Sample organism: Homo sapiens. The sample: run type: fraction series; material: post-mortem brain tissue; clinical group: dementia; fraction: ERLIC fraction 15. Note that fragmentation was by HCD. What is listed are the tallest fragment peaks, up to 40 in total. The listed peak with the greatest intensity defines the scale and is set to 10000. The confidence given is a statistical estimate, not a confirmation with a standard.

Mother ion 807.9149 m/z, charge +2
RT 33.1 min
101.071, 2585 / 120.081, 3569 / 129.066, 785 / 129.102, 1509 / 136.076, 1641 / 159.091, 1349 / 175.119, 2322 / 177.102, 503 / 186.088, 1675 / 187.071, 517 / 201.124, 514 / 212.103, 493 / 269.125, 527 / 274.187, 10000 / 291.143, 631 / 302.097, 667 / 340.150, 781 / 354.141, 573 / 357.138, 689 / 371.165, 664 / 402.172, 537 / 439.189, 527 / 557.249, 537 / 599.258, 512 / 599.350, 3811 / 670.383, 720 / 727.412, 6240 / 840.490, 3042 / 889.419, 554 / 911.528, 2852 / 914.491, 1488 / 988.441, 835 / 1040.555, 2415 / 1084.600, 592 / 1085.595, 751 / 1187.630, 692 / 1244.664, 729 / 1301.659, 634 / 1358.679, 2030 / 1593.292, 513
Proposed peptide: AGQGGGFEALGAPLDVR - 99%
Chemical formula: C70H111N21O23
Calculated mass: 1613.8162 Da
Precursor mass error: -0.6 ppm
Matched intensity: 71%
Backbone bonds with an ion: 12 of 16
Protein match: Kelch repeat and BTB domain-containing protein 11 (KBTBD11, O94819)
Location: 585-601
Organism: Homo sapiens
Observed mass: 1613.815 Da
Peak assignments: 101.071 -> a2+, 120.081 -> imm(F), 129.066 -> b2+, 175.119 -> y1+, 186.088 -> int(GQ), 274.187 -> y2+, 354.141 -> b5-NH3+, 371.165 -> b5+, 557.249 -> b7-H2O+, 599.350 -> y5+, 670.383 -> y6+, 727.412 -> y7+, 840.490 -> y8+, 911.528 -> y9+, 1040.555 -> y10+, 1187.630 -> y11+, 1244.664 -> y12+, 1301.659 -> y13+